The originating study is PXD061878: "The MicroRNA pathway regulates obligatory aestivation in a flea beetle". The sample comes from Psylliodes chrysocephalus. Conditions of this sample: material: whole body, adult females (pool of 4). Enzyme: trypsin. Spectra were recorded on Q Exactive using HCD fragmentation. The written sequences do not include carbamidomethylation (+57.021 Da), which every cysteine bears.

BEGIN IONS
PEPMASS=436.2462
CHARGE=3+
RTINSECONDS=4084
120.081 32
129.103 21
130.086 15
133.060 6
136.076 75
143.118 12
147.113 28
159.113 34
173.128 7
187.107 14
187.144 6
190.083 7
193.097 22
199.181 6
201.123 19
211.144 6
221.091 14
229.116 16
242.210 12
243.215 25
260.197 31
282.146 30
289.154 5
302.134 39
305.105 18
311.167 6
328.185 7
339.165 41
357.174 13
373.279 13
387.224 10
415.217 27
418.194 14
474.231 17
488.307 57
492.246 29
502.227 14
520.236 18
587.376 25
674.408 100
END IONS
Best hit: EGLGYISVDLLK 0.99
Error: -1.0 ppm; Intensity explained: 80%; From protein: EF-hand domain-containing protein (PSYICH_LOCUS10773, A0A9P0D503); Protein positions: 115-126; Species: Psylliodes chrysocephalus; Observed mass: 1305.717 Da; Order not shown by the fragments: E1-G4
Fragment ions: 674.408 [y6] | 136.076 [imm Y] | 488.307 [y4] | 339.165 [b4-18] | 302.134 [internal-SVD] | 159.113 [internal-SV-28] | 260.197 [y2] | 282.146 [b3-18] | 492.246 [a5] | 147.113 [y1] | 415.217 [internal-ISVD] | 587.376 [y5] | 193.097 [internal-GY-28] | 129.103 [y1-18] | 201.123 [internal-IS] | 520.236 [b5] | 229.116 [internal-DL] | 130.086 [y1-17] | 221.091 [internal-GY] | 502.227 [b5-18] | 187.107 [internal-SV] | 357.174 [b4] | 373.279 [y3] | 173.128 [internal-IS-28] | 328.185 [internal-VDL] | 187.144 [y3^2]